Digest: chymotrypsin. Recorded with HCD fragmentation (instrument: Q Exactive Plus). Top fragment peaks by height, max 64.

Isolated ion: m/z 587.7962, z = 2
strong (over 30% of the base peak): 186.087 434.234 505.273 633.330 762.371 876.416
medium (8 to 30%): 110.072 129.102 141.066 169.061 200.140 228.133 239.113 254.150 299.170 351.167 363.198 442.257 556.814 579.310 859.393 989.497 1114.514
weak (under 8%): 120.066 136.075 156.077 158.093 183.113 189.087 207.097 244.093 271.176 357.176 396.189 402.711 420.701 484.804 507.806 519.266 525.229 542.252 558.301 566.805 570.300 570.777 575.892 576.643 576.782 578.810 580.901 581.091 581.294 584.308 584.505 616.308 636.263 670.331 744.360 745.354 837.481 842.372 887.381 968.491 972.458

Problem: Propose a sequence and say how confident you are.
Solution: ANLNEQAARST
Reliability: almost certain, 99%

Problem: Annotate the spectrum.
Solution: y1 120.07, a2 158.09, b2-17 169.06, b2 186.09, y2-18 189.09, internal-NL-28 200.14, y2 207.10, internal-NL 228.13, internal-NE 244.09, a3 271.18, b3 299.17, internal-LNE 357.18, y3 363.20, b4-17 396.19, y4 434.23, y5 505.27, b5-17 525.23, b5 542.25, y6-17 616.31, y6 633.33, y7-18 744.36, y7-17 745.35, y7 762.37, y8-17 859.39, y8 876.42, b9 968.49, y9 989.50

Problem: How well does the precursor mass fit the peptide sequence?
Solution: Taking 587.7942 as the calculated m/z, the error equals +3.4 ppm.

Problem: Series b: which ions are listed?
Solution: b2, b3, b5 and b9.

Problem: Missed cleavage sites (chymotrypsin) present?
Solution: 1, after L3.